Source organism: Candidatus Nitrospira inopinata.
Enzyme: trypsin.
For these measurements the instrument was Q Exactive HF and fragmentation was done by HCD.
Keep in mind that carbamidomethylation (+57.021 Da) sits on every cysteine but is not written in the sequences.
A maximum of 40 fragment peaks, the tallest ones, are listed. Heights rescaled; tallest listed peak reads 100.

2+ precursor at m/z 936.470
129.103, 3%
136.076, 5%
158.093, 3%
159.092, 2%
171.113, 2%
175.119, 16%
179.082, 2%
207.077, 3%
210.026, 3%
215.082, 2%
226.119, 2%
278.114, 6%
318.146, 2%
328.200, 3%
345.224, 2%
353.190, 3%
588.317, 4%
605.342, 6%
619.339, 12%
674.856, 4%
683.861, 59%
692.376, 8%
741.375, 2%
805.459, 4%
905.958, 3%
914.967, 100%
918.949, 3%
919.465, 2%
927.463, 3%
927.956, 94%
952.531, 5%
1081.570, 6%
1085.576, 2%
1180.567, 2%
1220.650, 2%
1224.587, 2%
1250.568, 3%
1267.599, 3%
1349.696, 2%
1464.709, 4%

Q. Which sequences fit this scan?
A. [Carbamyl]-YALDEREFLSPYGLR 90%

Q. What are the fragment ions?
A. 175.119 -> y1, 345.224 -> y3, 605.342 -> y5, 692.376 -> y6, 805.459 -> y7, 952.531 -> y8, 1081.570 -> y9, 619.339 -> y10++, 683.861 -> y11++, 741.375 -> y12++, 207.077 -> b1, 278.114 -> b2, 1180.567 -> b9, 1267.599 -> b10, 158.093 -> y1-NH3, 328.200 -> y3-NH3, 588.317 -> y5-NH3, 1220.650 -> y10-NH3, 1349.696 -> y11-NH3, 674.856 -> y11-H2O++, 1464.709 -> y12-NH3, 1250.568 -> b10-NH3, 179.082 -> a1, 927.463 -> prec-H2O++, 927.956 -> prec-NH3++, 171.113 -> internal-GL, 318.146 -> internal-PYG, 136.076 -> immonium Y

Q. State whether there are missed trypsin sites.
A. Number missed: 1, directly after R6.

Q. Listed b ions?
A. b1, b2, b9 and b10.

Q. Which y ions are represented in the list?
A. y1, y3, y5, y6, y7, y8, y9, y10, y11 and y12.